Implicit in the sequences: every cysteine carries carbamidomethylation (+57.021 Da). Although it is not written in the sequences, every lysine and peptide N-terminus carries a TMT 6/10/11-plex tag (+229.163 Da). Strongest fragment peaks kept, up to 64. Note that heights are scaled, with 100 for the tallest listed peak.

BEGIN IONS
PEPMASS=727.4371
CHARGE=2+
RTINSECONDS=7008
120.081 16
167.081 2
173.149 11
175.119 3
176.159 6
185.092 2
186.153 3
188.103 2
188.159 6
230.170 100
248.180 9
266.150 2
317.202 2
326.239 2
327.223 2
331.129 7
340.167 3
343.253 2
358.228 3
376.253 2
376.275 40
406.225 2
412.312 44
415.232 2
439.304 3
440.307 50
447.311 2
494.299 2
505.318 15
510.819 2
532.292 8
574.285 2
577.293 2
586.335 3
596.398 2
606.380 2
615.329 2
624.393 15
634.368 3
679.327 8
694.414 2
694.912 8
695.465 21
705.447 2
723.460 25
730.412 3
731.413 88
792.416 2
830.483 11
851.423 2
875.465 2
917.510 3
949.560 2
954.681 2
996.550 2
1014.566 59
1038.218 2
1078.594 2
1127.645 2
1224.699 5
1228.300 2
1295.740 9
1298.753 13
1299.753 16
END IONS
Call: PLPSVPEEK
Est. probability: 0.99
Chemical formula: C61[13C]8H114N12[15N]2O19 | Calculated mass: 1452.8594 Da | Precursor mass error: +0.2 ppm | Intensity explained: 72% | Cleavages seen: 7 of 8 | Organism: Homo sapiens
Ions assigned: 167.081 internal PS-H2O | 185.092 internal PS | 230.170 intact tag | 327.223 b1 | 376.275 y1 | 412.312 a2 | 440.307 b2 | 505.318 y2 | 596.398 a4 | 606.380 b4-H2O | 624.393 b4 | 695.465 a5 | 705.447 b5-H2O | 723.460 b5 | 731.413 y4 | 830.483 y5 | 917.510 y6 | 949.560 b7 | 996.550 y7-H2O | 1014.566 y7 | 1078.594 b8 | 1127.645 y8

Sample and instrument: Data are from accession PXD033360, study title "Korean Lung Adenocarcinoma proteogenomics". The sample comes from Homo sapiens. Protein digestion was performed with trypsin. Mass spectrometer: Q Exactive. Fragmentation method: HCD.